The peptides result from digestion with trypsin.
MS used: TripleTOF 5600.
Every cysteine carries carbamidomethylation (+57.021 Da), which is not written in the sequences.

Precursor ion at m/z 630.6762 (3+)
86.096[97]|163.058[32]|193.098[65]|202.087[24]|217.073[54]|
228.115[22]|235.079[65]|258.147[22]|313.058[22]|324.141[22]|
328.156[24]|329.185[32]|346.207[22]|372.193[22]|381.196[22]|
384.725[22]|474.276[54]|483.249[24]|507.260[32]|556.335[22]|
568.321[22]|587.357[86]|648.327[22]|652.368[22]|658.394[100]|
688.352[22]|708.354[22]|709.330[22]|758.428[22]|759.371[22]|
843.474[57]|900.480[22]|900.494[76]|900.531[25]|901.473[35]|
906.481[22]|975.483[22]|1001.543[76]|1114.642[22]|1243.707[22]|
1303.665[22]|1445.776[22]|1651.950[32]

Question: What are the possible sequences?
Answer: GYINSLGALTGGQALQQAK, 0.99

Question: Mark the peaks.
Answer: y6 658.394, imm L/I 86.096, y5 587.357, y10 1001.543, y9 900.494, a2 193.098, y8 843.474, y4 474.276, y3-NH3 329.185, y17-H2O 1651.950, y3 346.207, internal-SLG 258.147, internal-NSLG 372.193, b6 648.327, b8-NH3 759.371, y11 1114.642, b14 1303.665

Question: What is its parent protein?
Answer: Isocitrate lyase (aceA, P0A9G6), residues 64 to 82.

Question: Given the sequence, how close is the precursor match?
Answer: The calculated m/z is 630.6742, so the error is +3.2 ppm.

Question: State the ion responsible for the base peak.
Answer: The identity of the m/z 658.394 peak is y6: the last 6 residues (ALQQAK), charge 1+.

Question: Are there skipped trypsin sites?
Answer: None.